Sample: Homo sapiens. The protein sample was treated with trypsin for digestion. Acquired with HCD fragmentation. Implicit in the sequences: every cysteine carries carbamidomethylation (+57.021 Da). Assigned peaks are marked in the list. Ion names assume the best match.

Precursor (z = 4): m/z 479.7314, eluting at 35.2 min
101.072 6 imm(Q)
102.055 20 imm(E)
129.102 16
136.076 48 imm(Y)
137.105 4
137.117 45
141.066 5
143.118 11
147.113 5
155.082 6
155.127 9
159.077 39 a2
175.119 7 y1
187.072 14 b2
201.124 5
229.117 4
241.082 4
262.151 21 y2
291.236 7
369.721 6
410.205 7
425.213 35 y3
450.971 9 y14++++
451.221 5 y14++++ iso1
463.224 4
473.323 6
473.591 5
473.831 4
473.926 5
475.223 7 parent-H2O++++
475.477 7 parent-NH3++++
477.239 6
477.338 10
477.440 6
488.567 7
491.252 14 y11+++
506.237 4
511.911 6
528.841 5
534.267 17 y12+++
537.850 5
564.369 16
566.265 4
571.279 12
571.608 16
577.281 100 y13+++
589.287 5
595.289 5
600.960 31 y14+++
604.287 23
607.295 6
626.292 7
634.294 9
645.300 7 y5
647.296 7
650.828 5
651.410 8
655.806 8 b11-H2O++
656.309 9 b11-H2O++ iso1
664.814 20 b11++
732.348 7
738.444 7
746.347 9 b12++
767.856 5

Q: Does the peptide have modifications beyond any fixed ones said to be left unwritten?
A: None.

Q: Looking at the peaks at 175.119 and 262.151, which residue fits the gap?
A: The spacing of 87.032 matches serine (S), whose residue mass is 87.032.

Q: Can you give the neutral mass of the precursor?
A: With 1.00728 as the proton mass, (m/z − 1.00728) × 4 = 1914.896 Da.

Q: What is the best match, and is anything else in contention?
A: DAEEKRRQEEGYYSR (0.99)